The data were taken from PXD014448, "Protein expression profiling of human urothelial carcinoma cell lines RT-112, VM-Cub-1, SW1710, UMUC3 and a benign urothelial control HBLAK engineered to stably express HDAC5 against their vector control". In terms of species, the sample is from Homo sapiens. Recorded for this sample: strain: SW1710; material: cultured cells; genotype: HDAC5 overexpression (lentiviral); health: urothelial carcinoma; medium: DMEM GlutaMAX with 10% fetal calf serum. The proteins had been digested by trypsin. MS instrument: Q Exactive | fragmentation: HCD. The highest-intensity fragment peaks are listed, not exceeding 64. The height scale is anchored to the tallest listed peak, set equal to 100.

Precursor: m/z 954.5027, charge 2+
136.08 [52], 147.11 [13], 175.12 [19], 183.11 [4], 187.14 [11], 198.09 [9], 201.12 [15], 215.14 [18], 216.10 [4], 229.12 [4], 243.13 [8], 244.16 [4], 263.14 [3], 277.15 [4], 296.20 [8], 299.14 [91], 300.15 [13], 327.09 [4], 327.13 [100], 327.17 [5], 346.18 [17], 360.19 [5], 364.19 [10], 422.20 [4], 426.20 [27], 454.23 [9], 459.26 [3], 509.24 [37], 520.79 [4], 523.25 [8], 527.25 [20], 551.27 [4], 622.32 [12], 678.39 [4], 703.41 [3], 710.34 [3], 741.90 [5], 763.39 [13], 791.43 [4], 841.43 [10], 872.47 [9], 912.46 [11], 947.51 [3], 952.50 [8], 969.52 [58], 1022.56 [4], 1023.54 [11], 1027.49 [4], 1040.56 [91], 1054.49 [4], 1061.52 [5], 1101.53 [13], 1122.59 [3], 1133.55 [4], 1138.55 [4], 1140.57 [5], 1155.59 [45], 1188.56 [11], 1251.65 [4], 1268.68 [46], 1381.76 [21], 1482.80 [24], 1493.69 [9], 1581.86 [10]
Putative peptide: YYVTIIDAPGHRDFIK - 99%
Molecular formula: C90H134N22O24; Theoretical neutral mass: 1906.9941 Da; Precursor error: -1.7 ppm; Bonds covered: 10 of 15; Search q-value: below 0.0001
Identified fragments:
136.08  imm Y
147.11  y1
183.11  int VT-H2O
187.14  int TI-CO
201.12  int VT
215.14  int TI
229.12  int ID
263.14  int YV
299.14  a2
327.13  b2
346.18  int YVT-H2O
364.19  int YVT
426.20  b3
509.24  b4-H2O
520.79  y9++
527.25  b4
622.32  b5-H2O
678.39  y5
741.90  y13++
791.43  y14++
872.47  y7
952.50  y8-NH3
969.52  y8
1022.56  y9-H2O
1023.54  y9-NH3
1040.56  y9
1138.55  y10-NH3
1155.59  y10
1251.65  y11-NH3
1268.68  y11
1381.76  y12
1482.80  y13
1581.86  y14